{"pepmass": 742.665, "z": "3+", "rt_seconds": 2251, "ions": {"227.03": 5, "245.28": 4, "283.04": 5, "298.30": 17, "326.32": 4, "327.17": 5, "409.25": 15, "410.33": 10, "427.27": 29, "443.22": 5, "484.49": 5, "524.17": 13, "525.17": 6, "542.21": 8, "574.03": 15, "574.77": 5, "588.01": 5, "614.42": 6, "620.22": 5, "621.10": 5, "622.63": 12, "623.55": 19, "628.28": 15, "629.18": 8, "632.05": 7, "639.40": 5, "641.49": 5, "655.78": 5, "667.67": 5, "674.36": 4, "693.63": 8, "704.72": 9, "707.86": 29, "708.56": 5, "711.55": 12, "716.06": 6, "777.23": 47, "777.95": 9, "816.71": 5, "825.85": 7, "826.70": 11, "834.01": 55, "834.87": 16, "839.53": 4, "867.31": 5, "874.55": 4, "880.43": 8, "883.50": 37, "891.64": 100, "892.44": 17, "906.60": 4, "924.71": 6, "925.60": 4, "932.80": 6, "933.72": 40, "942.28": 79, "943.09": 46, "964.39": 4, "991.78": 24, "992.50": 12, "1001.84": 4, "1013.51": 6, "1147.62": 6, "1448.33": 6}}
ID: EDVTDNSGYVSGYKGAGTYDK
ID confidence: firm
Modifications: none; Matched intensity: 50%; Bonds covered: 10 of 20; Species: Sus scrofa; Measured neutral mass: 2224.973 Da; Stretches of unproven order: E1-D2, S7-G8, S11-Y13, G15-K21
Peaks accounted for: 891.64 y17 2+; 942.28 y18 2+; 834.01 y16 2+; 777.23 y15 2+; 427.27 b4-H2O; 991.78 y19 2+; 623.55 y12 2+; 628.28 y18 3+; 574.03 y11 2+; 711.55 y7; 704.72 y13 2+; 777.95 b15-H2O 2+; 542.21 b5-H2O; 614.42 y12-H2O 2+; 227.03 b2-H2O; 674.36 b6; 839.53 y8; 964.39 b9-NH3

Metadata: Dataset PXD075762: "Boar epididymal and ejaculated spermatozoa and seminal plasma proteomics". This sample is of Sus scrofa domesticus origin. Recorded for this sample: strain: Pietrain; material: epididymal spermatozoa; health: mature fertile; fraction: gel band 16; extract: SDS extraction, SDS-PAGE in-gel tryptic digest. Enzyme: trypsin. Instrument used: LTQ Orbitrap Velos. Fragmentation used: CID. Fragment m/z values are accurate only to about 0.5.